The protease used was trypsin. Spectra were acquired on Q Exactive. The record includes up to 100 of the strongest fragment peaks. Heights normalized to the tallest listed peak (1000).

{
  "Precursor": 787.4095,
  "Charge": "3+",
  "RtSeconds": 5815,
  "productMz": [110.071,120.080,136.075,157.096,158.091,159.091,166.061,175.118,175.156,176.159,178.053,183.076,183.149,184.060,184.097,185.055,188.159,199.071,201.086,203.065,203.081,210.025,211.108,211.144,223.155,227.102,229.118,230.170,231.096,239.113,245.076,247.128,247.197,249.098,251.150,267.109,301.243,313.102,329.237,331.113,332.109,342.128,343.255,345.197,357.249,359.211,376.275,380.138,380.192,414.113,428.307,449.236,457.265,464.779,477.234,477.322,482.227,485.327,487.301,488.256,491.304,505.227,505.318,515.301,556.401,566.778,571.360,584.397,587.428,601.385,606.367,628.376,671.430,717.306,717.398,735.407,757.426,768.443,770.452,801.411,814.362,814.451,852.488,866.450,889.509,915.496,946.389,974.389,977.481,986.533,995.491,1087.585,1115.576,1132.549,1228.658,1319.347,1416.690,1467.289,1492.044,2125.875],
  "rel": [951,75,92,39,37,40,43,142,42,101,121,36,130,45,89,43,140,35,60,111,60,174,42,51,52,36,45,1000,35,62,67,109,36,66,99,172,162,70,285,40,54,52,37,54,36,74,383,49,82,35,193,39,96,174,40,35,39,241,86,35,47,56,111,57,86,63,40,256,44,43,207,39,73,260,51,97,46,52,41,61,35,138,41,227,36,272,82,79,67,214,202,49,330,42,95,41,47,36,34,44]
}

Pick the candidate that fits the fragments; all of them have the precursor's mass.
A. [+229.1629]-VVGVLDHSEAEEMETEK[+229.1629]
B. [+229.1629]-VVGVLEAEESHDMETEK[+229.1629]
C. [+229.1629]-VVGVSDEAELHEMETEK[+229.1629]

C

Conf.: confident
Annotation: 110.07 H immonium; 157.10 internal VG; 183.08 internal EA-H2O; 185.06 internal SD-H2O; 201.09 internal EA; 203.07 internal SD; 223.16 internal LH-CO; 230.17 intact tag; 231.10 internal ET; 239.11 internal HE-CO; 245.08 internal DE; 249.10 internal HE-H2O; 251.15 internal LH; 267.11 internal HE; 301.24 a1; 329.24 b1; 332.11 internal SDE; 376.28 y1; 380.19 internal ELH; 428.31 b2; 485.33 b3; 487.30 y2-H2O; 505.32 y2; 556.40 a4; 566.78 y7²⁺; 584.40 b4; 606.37 y3; 671.43 b5; 717.40 y4-H2O; 735.41 y4; 768.44 b6-H2O; 866.45 y5; 915.50 b7; 977.48 y6-H2O; 986.53 b8; 995.49 y6; 1087.59 a9; 1115.58 b9; 1132.55 y7; 1228.66 b10